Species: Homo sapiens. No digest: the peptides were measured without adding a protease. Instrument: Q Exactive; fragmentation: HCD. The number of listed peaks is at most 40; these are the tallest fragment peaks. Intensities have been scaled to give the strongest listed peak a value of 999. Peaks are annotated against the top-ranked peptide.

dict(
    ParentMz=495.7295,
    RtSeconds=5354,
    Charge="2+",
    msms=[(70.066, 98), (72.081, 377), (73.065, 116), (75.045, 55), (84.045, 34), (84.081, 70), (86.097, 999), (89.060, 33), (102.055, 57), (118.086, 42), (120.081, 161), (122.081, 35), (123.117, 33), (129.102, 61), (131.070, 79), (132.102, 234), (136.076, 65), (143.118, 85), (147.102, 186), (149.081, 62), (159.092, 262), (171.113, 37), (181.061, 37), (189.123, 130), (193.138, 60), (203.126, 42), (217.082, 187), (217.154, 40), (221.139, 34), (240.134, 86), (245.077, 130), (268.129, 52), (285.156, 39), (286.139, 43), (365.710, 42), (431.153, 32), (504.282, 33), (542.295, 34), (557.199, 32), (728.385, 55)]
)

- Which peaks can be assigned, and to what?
  86.10 imm. L/I | 159.09 imm. W | 132.10 y(1) | 217.08 a(2) | 189.12 y(2) | 245.08 b(2) | 102.06 imm. E | 728.39 y(7)-H2O | 286.14 y(3)-NH3 | 285.16 y(3)-H2O | 171.11 y(2)-H2O | 542.30 y(6)-H2O | 84.05 imm. E-H2O | 557.20 b(5)-H2O | 431.15 b(3)

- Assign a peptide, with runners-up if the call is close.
  DEWSGLNGL - 98%